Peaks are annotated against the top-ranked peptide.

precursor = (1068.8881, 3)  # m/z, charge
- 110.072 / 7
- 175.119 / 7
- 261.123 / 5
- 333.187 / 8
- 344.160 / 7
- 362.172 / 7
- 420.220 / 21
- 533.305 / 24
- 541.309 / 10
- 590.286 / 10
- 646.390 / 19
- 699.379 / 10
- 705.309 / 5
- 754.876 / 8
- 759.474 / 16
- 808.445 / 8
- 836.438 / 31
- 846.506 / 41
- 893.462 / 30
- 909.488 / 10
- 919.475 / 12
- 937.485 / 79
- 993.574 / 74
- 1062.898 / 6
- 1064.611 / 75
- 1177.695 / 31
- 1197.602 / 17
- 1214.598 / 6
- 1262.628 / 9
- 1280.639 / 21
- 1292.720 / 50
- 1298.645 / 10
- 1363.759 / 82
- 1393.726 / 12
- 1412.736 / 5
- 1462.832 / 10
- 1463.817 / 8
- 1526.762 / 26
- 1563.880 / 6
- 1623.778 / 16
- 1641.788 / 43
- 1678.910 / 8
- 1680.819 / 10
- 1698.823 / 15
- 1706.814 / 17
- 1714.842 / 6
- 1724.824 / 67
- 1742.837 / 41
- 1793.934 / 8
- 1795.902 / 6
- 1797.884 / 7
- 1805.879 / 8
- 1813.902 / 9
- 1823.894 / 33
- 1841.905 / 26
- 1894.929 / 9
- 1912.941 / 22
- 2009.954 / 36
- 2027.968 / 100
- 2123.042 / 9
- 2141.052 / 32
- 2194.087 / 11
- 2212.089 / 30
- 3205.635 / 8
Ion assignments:
175.119  y1 +R
333.187  y3 +SA
420.220  y4 +S
533.305  y5 +L
646.390  y6 +I
759.474  y7 +L
846.506  y8 +S
993.574  y9 +F
1064.611  y10 +A
1177.695  y11 +L
1292.720  y12 +D
1363.759  y13 +A
1462.832  y14 +V
1563.880  y15 +T
1678.910  y16 +D
1793.934  y17 +D
541.309  b5
699.379  b7 +GT
836.438  b8 +H
937.485  b9 +T
1197.602  b11 +PY
1298.645  b12 +T
1526.762  b14 +LD
1641.788  b15 +D
1742.837  b16 +T
1841.905  b17 +V
1912.941  b18 +A
2027.968  b19 +D
2141.052  b20 +L
2212.089  b21 +A
919.475  b9-18
1280.639  b12-18
1393.726  b13-18
754.876  b14-18^2+
1623.778  b15-18
1724.824  b16-18
1823.894  b17-18
1894.929  b18-18
2009.954  b19-18
2123.042  b20-18
2194.087  b21-18
1214.598  b23-18^2+
808.445  a8
909.488  a9
1714.842  a16
1813.902  a17
261.123  internal PY
344.160  internal TPY-18
362.172  internal TPY
590.286  internal PYTLD
705.309  internal PYTLDD
110.072  immonium H
Putative IDs:
  ERGVVGTHTPYTLDDTVADLAFSLILSSAR - 99%
Mods: none | Elemental formula: C141H226N38O47 | Precursor mass error: -1.2 ppm | Bonds covered: 22 of 29

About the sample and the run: Taxonomy: Bacillus subtilis subsp. subtilis str. 168. The sample: strain: 168. Proteolytic enzyme: trypsin. Instrument of acquisition: Q Exactive.